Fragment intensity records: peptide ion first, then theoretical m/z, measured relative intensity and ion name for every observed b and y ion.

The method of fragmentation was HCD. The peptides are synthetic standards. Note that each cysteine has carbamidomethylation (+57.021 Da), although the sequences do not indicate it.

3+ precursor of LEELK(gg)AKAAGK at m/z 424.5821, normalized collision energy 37
147.1128; 340 <y1> / 204.1343; 730 <y2> / 243.1339; 400 <b2>
273.1739; 20 <y6²⁺> / 275.1714; 560 <y3> / 346.2085; 720 <y4>
372.1765; 80 <b3> / 394.2429; 280 <y7²⁺> / 450.7849; 240 <y8²⁺>
474.3035; 430 <y5> / 485.2606; 100 <b4> / 515.3062; 30 <y9²⁺>
545.3406; 1000 <y6> / 579.8275; 40 <y10²⁺> / 787.4785; 270 <y7>
900.5625; 70 <y8>

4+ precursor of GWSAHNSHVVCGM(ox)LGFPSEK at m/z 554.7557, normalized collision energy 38
147.1128; 180 <y1> / 230.6237; 140 <y4²⁺> / 244.1080; 180 <b2>
276.1554; 160 <y2> / 331.1401; 30 <b3> / 363.1874; 300 <y3>
439.1886; 520 <b8²⁺> / 460.2402; 1000 <y4> / 488.7228; 340 <b9²⁺>
538.2570; 210 <b10²⁺> / 607.3086; 180 <y5> / 618.2723; 110 <b11²⁺>
646.7831; 380 <b12²⁺> / 653.2791; 30 <b6> / 664.3301; 300 <y6>
720.3008; 90 <b13²⁺> / 740.3110; 40 <b7> / 777.4141; 100 <y7>
877.3700; 190 <b8> / 976.4384; 110 <b9> / 1075.5068; 70 <b10>

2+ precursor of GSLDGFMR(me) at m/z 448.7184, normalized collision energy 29
145.0608; 100 <b2> / 189.1346; 100 <y1> / 320.1751; 70 <y2>
373.1718; 10 <b4> / 376.6916; 10 <y6²⁺> / 467.2435; 50 <y3>
524.2650; 680 <y4> / 639.2919; 1000 <y5> / 752.3760; 190 <y6>